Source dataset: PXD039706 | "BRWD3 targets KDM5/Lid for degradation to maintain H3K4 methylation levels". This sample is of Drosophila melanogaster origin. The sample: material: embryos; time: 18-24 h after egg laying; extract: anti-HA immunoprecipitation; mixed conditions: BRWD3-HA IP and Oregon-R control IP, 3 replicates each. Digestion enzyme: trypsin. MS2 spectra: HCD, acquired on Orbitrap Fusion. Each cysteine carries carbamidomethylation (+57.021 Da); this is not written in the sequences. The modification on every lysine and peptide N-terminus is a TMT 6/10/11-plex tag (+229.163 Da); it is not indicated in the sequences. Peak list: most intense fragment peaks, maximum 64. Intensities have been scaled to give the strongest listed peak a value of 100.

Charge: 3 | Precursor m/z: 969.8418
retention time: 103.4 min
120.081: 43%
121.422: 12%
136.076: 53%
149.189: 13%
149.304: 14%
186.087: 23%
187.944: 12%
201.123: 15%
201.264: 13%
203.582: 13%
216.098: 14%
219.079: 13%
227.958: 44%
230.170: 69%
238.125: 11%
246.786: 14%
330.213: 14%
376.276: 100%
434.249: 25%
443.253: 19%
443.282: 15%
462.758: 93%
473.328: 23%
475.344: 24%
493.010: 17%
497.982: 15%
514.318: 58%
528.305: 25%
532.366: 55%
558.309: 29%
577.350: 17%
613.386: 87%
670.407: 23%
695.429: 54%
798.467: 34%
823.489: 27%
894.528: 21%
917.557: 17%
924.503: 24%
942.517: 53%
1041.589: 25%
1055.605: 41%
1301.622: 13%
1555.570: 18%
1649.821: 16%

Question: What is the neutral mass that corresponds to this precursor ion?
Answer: 2906.504 Da, found by subtracting 1.00728 from the m/z and multiplying the difference by 3.

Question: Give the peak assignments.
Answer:
- imm(F), 120.081
- imm(Y), 136.076
- int GQ, 186.087
- int SL, 201.123
- int QS, 216.098
- int MS, 219.079
- intact tag, 230.170
- y1, 376.276
- b3, 443.282
- y2, 475.344
- b4, 514.318
- y3, 532.366
- b5, 613.386
- b6, 670.407
- y4, 695.429
- b7, 798.467
- y5, 823.489
- y6, 894.528
- b9-H2O, 924.503
- b9, 942.517
- y7, 1041.589
- b10, 1055.605

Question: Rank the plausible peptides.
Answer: {"AAAAVGQSGLMSLYDAMFAQYGVK": 0.99}

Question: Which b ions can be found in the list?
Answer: b3, b4, b5, b6, b7, b9 and b10.